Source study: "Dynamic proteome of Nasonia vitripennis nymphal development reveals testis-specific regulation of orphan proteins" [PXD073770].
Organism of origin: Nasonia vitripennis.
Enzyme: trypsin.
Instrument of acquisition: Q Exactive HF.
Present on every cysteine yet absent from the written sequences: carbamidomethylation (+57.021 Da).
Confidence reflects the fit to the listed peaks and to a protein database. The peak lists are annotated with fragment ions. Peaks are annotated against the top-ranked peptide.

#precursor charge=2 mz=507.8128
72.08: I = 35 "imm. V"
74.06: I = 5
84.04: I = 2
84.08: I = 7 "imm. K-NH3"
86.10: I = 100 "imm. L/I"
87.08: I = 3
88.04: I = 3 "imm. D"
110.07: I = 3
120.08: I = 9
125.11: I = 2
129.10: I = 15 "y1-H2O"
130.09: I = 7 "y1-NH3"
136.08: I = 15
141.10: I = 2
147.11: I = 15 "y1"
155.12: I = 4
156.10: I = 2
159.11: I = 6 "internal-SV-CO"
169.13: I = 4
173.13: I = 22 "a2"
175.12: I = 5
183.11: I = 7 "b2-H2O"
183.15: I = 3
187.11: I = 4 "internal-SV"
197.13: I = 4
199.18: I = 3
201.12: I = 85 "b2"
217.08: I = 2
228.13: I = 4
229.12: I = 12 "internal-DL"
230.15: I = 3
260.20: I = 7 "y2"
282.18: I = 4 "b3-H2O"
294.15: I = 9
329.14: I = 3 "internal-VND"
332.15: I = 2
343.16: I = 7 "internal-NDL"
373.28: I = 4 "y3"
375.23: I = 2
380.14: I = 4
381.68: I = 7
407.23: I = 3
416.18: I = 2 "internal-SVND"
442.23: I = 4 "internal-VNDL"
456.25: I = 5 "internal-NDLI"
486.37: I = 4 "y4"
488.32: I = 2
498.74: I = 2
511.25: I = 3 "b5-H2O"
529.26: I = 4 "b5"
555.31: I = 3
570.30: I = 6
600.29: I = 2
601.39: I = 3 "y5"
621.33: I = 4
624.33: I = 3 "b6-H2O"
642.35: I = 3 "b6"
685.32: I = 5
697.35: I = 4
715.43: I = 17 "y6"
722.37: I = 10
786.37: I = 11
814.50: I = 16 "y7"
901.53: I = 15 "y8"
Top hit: LSVNDLIIK
Assignment confidence: 0.99
Formula: C46H83N11O14; Precursor error: -1.0 ppm; Bond coverage: 8 of 8; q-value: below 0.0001; From protein: Tyr recombinase domain-containing protein (100122952, A0A7M7HH37); Species: Nasonia vitripennis; Order not shown by the fragments: none